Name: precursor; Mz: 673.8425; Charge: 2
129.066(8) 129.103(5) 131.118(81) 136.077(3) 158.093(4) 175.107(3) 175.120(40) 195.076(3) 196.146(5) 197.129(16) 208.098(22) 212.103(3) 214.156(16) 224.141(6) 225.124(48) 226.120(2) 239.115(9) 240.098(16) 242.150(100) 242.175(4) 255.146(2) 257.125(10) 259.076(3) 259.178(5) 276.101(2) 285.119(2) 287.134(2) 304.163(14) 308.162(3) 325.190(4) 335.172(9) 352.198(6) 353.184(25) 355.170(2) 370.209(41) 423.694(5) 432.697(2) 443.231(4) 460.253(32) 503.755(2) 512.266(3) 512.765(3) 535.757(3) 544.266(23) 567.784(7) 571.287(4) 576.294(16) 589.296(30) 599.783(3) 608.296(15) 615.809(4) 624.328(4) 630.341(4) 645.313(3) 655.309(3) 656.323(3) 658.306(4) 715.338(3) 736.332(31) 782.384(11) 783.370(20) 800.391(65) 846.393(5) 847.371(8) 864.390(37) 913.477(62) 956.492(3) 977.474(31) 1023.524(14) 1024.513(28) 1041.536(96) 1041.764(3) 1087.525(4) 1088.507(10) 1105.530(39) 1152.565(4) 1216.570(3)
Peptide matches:
1. LQQLQM(ox)EK(fo)ER - fairly high
Modifications: oxidation on M6 and formylation on K8
Chemical formula: C55H95N17O20S
Monoisotopic mass: 1345.6660 Da
Share of listed intensity explained: 69%
Bond coverage: 8 of 9
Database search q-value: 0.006
Taxon: Homo sapiens
Precursor neutral mass: 1345.670 Da
Order taken from the database: L1-Q2
Fragment ions:
158.093  y1-NH3
175.120  y1
214.156  a2
224.141  b2-H2O
225.124  b2-NH3
242.150  b2
257.125  internal-QQ
276.101  internal-QM(ox)
287.134  y2-NH3
304.163  y2
352.198  b3-H2O
353.184  b3-NH3
370.209  b3
423.694  y6-H2O(2+)
432.697  y6(2+)
443.231  y3-NH3
460.253  y3
544.266  y8-H2O(2+)
571.287  y4-H2O
589.296  y4
608.296  y9-H2O(2+)
736.332  y5
800.391  y6-CH4SO
847.371  y6-NH3
864.390  y6
913.477  y7-CH4SO
977.474  y7
1041.536  y8-CH4SO
1087.525  y8-H2O
1088.507  y8-NH3
1105.530  y8
1216.570  y9-NH3

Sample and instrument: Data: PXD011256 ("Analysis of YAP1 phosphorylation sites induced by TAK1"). Species of origin: Homo sapiens. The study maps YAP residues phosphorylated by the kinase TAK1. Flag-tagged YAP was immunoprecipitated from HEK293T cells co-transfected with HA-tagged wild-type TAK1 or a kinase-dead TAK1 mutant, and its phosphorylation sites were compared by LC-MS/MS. The sample: strain: HEK293T; material: cells; genotype: Flag-YAP with HA-TAK1 overexpression; extract: anti-Flag immunoprecipitate (YAP). Enzyme: trypsin. MS instrument: LTQ Orbitrap Elite | fragmentation: HCD.